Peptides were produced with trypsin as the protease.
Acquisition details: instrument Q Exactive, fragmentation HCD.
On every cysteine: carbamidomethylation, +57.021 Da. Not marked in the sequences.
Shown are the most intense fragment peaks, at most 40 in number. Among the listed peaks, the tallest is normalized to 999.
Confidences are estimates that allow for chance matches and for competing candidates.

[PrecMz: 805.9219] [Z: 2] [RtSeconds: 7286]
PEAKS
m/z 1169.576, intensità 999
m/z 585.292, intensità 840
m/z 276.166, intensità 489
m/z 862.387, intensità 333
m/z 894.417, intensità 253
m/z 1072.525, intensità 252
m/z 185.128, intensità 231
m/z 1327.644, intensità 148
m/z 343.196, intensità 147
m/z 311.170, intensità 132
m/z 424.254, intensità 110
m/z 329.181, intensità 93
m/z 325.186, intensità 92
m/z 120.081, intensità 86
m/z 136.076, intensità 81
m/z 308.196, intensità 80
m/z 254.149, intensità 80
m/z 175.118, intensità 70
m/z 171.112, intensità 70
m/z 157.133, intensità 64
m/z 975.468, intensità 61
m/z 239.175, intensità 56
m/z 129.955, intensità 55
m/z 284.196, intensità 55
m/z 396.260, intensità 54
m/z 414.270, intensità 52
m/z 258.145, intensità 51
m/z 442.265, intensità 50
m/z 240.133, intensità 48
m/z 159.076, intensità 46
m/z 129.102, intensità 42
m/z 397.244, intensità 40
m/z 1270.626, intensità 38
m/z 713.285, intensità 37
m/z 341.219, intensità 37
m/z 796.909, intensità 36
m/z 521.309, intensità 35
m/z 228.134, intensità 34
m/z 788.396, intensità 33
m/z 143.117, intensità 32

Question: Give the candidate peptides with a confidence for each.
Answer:
#1 IAVGTPPLPTGESDTR (prob. 0.99)

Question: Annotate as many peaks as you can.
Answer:
internal AV-CO	143.12
a2+	157.13
internal GT	159.08
internal AV	171.11
y1+	175.12
b2+	185.13
internal AVG	228.13
internal VGT-H2O	240.13
internal VGT	258.15
y2+	276.17
b3+	284.20
internal PPL	308.20
internal AVGT	329.18
b4+	341.22
a5+	414.27
b5-H2O+	424.25
b5+	442.27
b6-H2O+	521.31
y11++	585.29
prec-H2O++	796.91
y8+	862.39
y9+	975.47
y10+	1072.53
y11+	1169.58
y12+	1270.63
y13+	1327.64